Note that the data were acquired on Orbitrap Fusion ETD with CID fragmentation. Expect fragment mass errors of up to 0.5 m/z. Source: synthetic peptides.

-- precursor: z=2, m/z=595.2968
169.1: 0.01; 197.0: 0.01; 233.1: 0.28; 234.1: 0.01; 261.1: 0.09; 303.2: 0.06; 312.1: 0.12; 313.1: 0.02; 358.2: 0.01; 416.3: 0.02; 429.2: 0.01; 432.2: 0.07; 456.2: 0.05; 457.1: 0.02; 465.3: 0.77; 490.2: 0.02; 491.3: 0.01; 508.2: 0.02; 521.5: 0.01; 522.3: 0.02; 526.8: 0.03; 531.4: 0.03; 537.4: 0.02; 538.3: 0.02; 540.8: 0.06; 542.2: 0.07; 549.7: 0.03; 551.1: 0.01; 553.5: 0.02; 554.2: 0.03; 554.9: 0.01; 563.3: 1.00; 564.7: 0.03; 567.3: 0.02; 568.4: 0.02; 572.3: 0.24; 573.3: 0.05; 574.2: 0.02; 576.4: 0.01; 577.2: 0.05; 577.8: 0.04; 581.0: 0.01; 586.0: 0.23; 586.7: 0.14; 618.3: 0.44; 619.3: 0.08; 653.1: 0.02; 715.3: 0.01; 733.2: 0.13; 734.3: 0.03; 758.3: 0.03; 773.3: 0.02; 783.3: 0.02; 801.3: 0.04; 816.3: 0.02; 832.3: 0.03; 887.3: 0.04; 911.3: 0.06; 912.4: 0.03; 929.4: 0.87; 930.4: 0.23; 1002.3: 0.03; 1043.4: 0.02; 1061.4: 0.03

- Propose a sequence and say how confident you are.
  M[+15.9949]LPVDGEERK
Conf.: 99%
Lower-ranked matches: -

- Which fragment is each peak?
  233.1	a2
261.1	b2
303.2	y2
432.2	y3
465.3	y8++
554.2	b5-H2O
572.3	b5
573.3	b5 isotope
586.0	p-H2O++
618.3	y5
619.3	y5 isotope
733.2	y6
734.3	y6 isotope
758.3	b7
832.3	y7
887.3	b8
911.3	y8-H2O
929.4	y8
930.4	y8 isotope
1043.4	b9

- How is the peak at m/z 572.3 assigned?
  The ion observed at m/z 572.3 is b5. It represents the first 5 residues (MLPVD), charge 1+.

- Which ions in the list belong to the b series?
  b2, b5, b7, b8 and b9.